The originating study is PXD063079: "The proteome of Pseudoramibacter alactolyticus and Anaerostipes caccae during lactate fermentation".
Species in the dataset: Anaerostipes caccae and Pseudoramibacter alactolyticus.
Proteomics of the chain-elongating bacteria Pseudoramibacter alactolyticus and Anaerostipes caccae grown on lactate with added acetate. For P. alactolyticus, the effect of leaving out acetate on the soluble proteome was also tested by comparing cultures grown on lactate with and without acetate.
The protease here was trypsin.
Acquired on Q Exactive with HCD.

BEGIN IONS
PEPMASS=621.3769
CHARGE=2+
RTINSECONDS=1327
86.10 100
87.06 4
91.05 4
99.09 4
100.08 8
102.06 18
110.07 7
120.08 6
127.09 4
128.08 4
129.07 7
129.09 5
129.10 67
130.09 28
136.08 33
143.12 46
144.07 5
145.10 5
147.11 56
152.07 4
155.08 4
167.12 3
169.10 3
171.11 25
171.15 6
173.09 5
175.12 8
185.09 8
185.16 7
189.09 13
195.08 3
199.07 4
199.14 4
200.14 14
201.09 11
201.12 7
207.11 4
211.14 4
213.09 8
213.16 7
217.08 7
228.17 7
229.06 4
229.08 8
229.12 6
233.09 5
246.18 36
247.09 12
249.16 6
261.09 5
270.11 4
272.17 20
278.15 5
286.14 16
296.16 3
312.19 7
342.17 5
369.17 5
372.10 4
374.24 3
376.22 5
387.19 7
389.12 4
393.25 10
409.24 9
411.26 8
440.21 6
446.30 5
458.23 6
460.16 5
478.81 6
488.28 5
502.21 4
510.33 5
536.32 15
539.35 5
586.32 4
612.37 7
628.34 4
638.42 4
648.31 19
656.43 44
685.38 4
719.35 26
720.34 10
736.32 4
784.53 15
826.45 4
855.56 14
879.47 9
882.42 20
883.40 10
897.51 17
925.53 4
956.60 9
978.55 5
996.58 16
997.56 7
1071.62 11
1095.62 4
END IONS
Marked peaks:
| m/z | ion |
|---|---|
| 86.10 | L/I immonium |
| 129.10 | y1-H2O |
| 130.09 | y1-NH3 |
| 143.12 | a2 |
| 145.10 | int TA-CO |
| 147.11 | y1 |
| 155.08 | int TA-H2O |
| 171.11 | b2 |
| 171.15 | int VV-CO |
| 173.09 | int TA |
| 189.09 | int DT-CO |
| 199.07 | int DT-H2O |
| 199.14 | int VV |
| 200.14 | int AK |
| 201.12 | int TV |
| 211.14 | int PL |
| 217.08 | int DT |
| 228.17 | y2-H2O |
| 229.12 | int LD |
| 246.18 | y2 |
| 286.14 | b3 |
| 312.19 | int PLT |
| 369.17 | b4-H2O |
| 387.19 | b4 |
| 411.26 | int PLTV |
| 440.21 | b5-H2O |
| 446.30 | y4 |
| 458.23 | b5 |
| 478.81 | y9^2 |
| 510.33 | int PLTVV |
| 536.32 | y10^2 |
| 586.32 | b6 |
| 612.37 | prec-H2O^2 |
| 638.42 | y6-H2O |
| 656.43 | y6 |
| 784.53 | y7 |
| 855.56 | y8 |
| 897.51 | b9 |
| 956.60 | y9 |
| 978.55 | b10-H2O |
| 996.58 | b10 |
Top hit: GLDTAKPLTVVK
Est. probability: 0.99
Mods: none
Cleavages seen: 9 of 11
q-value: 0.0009
Observed mass: 1240.739 Da